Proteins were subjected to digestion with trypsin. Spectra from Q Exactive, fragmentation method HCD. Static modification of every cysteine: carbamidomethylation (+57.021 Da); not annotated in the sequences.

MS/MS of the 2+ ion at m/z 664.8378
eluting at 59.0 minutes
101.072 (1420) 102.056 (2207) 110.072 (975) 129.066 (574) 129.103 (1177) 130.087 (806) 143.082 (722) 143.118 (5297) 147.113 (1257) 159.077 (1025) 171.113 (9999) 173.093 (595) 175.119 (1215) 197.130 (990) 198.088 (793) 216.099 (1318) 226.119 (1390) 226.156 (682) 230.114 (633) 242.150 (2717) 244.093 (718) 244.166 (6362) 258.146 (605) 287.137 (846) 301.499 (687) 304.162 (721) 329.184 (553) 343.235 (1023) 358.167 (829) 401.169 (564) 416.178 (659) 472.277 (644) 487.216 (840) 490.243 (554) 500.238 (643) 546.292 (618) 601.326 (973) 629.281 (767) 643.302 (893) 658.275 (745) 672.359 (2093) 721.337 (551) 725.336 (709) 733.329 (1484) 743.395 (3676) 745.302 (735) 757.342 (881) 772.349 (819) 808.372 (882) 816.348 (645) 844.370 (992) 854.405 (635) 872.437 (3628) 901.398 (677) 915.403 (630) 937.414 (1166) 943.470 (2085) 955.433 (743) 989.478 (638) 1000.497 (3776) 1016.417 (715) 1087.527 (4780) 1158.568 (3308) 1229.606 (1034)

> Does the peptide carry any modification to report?
Nope.

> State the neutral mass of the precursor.
1327.661 Da = 2 × (m/z − 1.00728).

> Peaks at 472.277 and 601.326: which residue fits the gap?
The peaks are 129.049 apart, matching glutamate (E) with residue mass 129.043.

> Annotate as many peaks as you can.
101.072 internal-GA-CO; 102.056 imm E; 129.066 internal-GA; 129.103 y1-H2O; 130.087 y1-NH3; 143.082 internal-AA; 143.118 a2; 147.113 y1; 159.077 internal-AS; 171.113 b2; 197.130 internal-VP; 198.088 internal-ASG-H2O; 216.099 internal-ASG; 226.156 y2-H2O; 230.114 internal-AAS; 242.150 b3; 244.166 y2; 287.137 internal-AASG; 329.184 b4; 343.235 y3; 401.169 internal-EAAE; 472.277 y4; 601.326 y5; 672.359 y6; 743.395 y7; 872.437 y8; 943.470 y9; 1000.497 y10; 1087.527 y11; 1158.568 y12; 1229.606 y13

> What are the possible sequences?
VAASGAEAAEEVPK (almost certain)